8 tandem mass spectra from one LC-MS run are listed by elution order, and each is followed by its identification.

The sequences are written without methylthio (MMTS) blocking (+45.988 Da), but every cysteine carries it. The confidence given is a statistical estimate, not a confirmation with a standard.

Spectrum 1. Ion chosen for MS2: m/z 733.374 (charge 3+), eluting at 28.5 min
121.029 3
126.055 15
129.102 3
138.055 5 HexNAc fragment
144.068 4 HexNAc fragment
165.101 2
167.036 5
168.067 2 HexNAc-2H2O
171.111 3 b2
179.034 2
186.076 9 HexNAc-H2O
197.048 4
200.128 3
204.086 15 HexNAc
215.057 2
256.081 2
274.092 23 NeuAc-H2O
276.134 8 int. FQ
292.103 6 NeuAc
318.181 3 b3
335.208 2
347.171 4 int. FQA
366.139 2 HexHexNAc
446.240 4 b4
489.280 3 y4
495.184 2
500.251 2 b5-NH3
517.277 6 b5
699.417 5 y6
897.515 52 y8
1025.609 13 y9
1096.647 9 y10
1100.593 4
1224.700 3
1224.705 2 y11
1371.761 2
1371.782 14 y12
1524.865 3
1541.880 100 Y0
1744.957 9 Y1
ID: AVFQAKPTPLSVQR with O-linked sugar of composition HexNAc1Hex1NeuAc1 (+656.228 Da); the site is not settled
Reliability: 0.90
Measured neutral mass: 2197.100 Da

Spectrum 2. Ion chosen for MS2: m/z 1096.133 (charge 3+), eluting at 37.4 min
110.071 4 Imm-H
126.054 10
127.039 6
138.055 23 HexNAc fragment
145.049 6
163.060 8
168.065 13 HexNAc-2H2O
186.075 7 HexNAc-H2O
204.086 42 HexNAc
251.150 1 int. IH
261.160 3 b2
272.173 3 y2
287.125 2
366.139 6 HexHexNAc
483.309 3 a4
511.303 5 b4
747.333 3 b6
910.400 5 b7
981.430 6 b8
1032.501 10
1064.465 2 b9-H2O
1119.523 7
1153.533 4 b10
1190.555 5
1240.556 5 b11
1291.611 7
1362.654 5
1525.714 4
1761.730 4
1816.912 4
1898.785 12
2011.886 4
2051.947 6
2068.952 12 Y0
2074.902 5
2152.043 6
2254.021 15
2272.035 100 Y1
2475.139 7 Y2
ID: LFIHSCYATASPASN(+1216.42)STPR selected as M+1
Reliability: 0.90
Calculated monoisotopic mass: 3284.3735 Da
Share of listed intensity explained: 67%
Measured neutral mass: 3285.377 Da (M+1 peak)

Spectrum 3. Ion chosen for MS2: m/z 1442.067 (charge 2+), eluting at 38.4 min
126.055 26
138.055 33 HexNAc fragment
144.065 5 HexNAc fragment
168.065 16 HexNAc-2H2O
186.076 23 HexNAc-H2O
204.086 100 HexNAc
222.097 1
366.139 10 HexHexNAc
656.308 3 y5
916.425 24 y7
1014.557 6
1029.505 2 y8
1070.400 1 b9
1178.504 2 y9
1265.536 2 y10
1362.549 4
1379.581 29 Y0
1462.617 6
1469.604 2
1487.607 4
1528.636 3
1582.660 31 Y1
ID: N(+1501.56)SCIPYSQMYK selected as M+2
Reliability: 0.90
Calculated monoisotopic mass: 2880.1273 Da
Share of listed intensity explained: 85%
Measured neutral mass: 2882.119 Da (M+2 peak)

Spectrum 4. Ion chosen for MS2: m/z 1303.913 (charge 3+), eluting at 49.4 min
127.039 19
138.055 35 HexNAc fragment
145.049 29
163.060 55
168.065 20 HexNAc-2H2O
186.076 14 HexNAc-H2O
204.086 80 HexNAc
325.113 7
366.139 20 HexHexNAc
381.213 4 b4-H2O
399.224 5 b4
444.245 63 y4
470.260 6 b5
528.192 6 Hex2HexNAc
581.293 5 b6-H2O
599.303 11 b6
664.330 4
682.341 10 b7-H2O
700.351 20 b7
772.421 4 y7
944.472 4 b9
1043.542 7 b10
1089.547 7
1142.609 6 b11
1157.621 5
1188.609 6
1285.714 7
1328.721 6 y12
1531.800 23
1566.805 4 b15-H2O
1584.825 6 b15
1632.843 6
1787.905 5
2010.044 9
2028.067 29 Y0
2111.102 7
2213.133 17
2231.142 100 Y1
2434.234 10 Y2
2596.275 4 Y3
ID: TPSIAETPFVVNNTIPAEK with an N-glycan of about 1882 Da, composition not settled
Reliability: 0.90
Measured neutral mass: 3908.717 Da

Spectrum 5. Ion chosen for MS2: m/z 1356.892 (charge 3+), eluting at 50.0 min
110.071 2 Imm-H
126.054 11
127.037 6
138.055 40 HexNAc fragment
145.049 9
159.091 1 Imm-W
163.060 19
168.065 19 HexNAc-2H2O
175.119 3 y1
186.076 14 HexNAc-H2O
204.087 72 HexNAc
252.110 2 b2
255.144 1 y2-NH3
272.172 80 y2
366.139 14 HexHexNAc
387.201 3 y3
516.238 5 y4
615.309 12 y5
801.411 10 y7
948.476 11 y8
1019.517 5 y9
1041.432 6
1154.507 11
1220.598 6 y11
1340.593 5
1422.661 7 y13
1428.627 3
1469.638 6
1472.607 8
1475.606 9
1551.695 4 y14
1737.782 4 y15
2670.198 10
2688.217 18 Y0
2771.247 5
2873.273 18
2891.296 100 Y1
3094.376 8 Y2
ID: HNN(+1378.48)DTQQIWESDSNAFSVVEDPR selected as M+2
Reliability: 0.90
Calculated monoisotopic mass: 4065.6605 Da
Share of listed intensity explained: 78%
Measured neutral mass: 4067.654 Da (M+2 peak)

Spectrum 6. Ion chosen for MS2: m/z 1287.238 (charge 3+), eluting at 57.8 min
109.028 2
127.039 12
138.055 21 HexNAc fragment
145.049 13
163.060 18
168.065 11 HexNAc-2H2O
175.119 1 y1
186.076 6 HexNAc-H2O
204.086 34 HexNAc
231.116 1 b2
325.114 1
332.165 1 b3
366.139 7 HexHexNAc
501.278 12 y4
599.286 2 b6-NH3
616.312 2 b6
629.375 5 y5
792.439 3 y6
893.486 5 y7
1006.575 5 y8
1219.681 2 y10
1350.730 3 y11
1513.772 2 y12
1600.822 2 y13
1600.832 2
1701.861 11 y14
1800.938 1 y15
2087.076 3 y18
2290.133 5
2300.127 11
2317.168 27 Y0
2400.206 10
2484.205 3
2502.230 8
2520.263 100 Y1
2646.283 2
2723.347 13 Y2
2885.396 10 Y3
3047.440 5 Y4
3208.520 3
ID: MVTAN(+1540.53)VTSYMNVLTYKPTQR selected as M+2
Reliability: 0.90
Calculated monoisotopic mass: 3856.6891 Da
Share of listed intensity explained: 77%
Measured neutral mass: 3858.692 Da (M+2 peak)

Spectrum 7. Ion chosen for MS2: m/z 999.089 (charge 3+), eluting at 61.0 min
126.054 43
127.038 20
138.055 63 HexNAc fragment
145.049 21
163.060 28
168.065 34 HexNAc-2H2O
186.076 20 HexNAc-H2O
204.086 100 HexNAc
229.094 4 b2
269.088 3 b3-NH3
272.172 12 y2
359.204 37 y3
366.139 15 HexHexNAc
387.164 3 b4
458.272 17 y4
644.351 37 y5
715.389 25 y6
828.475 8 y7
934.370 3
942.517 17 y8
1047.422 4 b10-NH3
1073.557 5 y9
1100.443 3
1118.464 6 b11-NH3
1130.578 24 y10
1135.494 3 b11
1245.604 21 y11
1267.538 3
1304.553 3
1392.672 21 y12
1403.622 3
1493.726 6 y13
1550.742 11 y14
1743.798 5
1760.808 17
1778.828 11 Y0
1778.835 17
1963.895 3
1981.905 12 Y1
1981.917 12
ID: NN(+1216.42)GTFDGMNLAWVSPR
Reliability: 0.90
Calculated monoisotopic mass: 2994.2435 Da
Share of listed intensity explained: 74%
Measured neutral mass: 2994.245 Da

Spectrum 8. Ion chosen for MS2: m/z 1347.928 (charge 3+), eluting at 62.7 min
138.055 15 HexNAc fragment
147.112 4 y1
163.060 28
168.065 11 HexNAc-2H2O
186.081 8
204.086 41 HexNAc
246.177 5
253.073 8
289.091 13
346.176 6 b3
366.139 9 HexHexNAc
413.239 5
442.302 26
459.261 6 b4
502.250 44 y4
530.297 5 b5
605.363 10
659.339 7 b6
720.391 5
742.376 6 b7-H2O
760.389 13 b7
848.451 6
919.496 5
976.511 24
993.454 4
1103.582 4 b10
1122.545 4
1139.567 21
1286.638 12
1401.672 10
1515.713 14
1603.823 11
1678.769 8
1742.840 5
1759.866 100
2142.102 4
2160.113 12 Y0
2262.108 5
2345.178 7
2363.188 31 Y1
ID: TPFIAETPFVINNTIPEEK carrying about 1882 Da of N-glycan of unsettled composition
Reliability: 0.90
Measured neutral mass: 4040.762 Da

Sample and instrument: Organism: Acipenser baerii. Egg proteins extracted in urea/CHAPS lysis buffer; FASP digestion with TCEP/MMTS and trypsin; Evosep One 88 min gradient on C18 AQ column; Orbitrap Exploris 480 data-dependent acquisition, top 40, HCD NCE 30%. Proteins were subjected to digestion with trypsin. The measurements were made on Orbitrap Exploris 480.